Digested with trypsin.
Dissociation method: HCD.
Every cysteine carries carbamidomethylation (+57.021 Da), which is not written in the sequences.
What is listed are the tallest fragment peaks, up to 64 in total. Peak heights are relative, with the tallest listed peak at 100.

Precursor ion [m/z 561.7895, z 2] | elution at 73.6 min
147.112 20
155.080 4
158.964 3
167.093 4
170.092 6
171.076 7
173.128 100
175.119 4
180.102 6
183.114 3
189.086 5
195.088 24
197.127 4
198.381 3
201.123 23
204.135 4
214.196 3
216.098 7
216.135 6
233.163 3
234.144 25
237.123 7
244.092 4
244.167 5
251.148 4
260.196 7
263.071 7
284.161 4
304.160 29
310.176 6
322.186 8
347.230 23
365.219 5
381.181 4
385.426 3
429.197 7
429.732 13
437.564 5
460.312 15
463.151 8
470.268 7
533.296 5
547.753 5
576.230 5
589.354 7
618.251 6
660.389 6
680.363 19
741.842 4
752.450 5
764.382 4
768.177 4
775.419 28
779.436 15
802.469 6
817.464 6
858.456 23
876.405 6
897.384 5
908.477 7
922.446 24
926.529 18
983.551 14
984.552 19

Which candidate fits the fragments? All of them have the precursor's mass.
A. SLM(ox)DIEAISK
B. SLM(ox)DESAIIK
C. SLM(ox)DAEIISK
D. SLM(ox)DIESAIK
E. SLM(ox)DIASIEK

C; SLM(ox)DAEIISK. Count of matched b and y ions: 7 for A, 6 for B, 9 for C, 6 for D and 5 for E.

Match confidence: secure, 99%
Identified fragments: 147.11 (y1); 173.13 (a2); 183.11 (b2-18); 201.12 (b2); 216.14 (y2-18); 234.14 (y2); 263.07 (int(M(ox)D)); 284.16 (b3-64); 322.19 (y6-17(2+)); 347.23 (y3); 429.20 (int(DAEI)); 460.31 (y4); 463.15 (int(M(ox)DAE)); 589.35 (y5); 660.39 (y6); 775.42 (y7); 858.46 (y8-64); 922.45 (y8)